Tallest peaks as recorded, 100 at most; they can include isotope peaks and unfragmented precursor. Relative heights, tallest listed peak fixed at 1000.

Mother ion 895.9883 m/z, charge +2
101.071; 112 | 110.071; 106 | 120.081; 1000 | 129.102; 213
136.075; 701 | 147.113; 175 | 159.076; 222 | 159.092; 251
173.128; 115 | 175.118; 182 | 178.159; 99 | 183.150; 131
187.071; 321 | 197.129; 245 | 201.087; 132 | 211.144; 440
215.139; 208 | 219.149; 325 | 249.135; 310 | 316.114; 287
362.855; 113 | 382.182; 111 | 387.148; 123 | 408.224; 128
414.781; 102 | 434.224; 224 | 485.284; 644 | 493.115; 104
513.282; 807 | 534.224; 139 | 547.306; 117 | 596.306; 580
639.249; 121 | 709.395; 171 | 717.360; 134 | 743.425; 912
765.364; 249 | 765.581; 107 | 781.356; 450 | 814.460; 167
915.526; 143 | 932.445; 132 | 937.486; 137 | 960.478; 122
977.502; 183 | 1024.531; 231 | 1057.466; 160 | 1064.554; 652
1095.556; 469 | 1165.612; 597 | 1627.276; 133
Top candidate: IH(+15.99)FVLTSYAPVISAEK
Reliability: medium, 70%
Fragment assignments: 120.081 = imm F; 743.425 = y7; 513.282 = b4; 136.075 = imm Y; 1064.554 = y10; 485.284 = a4; 1165.612 = y11; 249.135 = b2-H2O; 197.129 = internal PV; 434.224 = y4; 159.076 = internal SA; 129.102 = y1-H2O; 215.139 = internal LT; 977.502 = b8; 147.113 = y1; 709.395 = b6-H2O; 814.460 = b7; 201.087 = internal AE; 547.306 = y5; 110.071 = imm H

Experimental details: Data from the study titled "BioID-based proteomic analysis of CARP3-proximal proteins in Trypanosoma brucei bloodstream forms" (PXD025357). Sampled organism(s): Trypanosoma brucei. Experimental condition: material: cells; time: bloodstream form. The enzyme used for digestion was trypsin. Instrument | Q Exactive. Fragments with a clear isotope pattern were recalculated as singly charged ions.